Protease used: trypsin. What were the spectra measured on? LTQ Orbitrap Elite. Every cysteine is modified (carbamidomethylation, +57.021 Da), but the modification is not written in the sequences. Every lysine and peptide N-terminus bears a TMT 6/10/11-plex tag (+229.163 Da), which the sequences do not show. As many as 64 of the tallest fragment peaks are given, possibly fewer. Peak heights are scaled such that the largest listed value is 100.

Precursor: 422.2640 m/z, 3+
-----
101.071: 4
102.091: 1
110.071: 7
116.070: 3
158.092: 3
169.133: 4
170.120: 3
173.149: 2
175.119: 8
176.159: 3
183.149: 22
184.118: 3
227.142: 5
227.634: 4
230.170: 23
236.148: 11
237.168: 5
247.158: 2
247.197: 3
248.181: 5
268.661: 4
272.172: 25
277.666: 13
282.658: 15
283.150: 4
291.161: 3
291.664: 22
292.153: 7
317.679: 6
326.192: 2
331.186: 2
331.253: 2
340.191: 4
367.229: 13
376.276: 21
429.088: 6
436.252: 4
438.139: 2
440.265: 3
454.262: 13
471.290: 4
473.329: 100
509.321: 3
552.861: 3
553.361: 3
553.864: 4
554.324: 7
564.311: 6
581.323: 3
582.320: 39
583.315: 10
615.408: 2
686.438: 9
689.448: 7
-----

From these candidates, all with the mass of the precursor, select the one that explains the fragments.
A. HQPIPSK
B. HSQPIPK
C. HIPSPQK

Choice B, HSQPIPK. The b and y ions that match come to 3 for A, 10 for B and 3 for C.

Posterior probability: 99%
Fragment matches:
  376.276 y1
  473.329 y2
  237.168 y2(2+)
  367.229 b1
  184.118 b1(2+)
  454.262 b2
  227.634 b2(2+)
  582.320 b3
  291.664 b3(2+)
  340.191 b4(2+)
  436.252 b2-18
  564.311 b3-18
  282.658 b3-18(2+)
  283.150 b3-17(2+)
  331.186 b4-18(2+)
  554.324 a3
  101.071 immonium Q
  110.071 immonium H
  230.170 whole tag